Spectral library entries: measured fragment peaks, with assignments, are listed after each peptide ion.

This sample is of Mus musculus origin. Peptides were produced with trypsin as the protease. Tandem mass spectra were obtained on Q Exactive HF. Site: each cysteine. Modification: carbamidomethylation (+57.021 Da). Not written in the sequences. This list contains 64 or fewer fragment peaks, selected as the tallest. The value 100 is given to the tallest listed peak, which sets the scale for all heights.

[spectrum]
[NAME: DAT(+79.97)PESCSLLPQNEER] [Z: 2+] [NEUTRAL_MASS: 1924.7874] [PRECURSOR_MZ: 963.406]
# m/z|Height %|ion
175.120|3|y1
181.098|1|
199.112|1|
227.105|3|int PE
244.167|4|
270.110|2|b3-H3PO4
296.130|1|
304.172|3|
310.142|7|
314.137|4|int PES
341.221|15|
368.089|3|b3
430.186|1|
433.213|1|
472.279|1|
547.252|3|y4
561.206|1|
583.252|1|
646.298|1|
656.286|2|
674.304|2|
739.307|2|
743.264|2|b7-H3PO4
755.334|3|y6-NH3
757.336|2|
772.360|100|y6
779.869|3|y13++
780.385|2|
787.378|2|
830.310|1|b8-H3PO4
858.449|2|
870.408|2|
871.427|1|
879.503|3|
885.445|19|y7
887.469|2|
925.372|2|
926.388|2|
937.420|1|
943.392|4|b9-H3PO4
972.463|2|
998.529|6|y8
1038.476|3|
1056.474|3|b10-H3PO4
1057.491|2|
1085.563|11|y9
1245.597|7|y10
1332.622|8|y11
1333.638|8|
1445.672|1|
1461.695|3|
1471.675|3|
1489.685|3|
1490.667|2|
1558.756|2|
1559.720|1|
1641.767|10|y14-H3PO4
1811.899|3|
1829.885|25|
1847.932|2|
1908.855|2|
1927.907|5|
Confidence in the match: 99%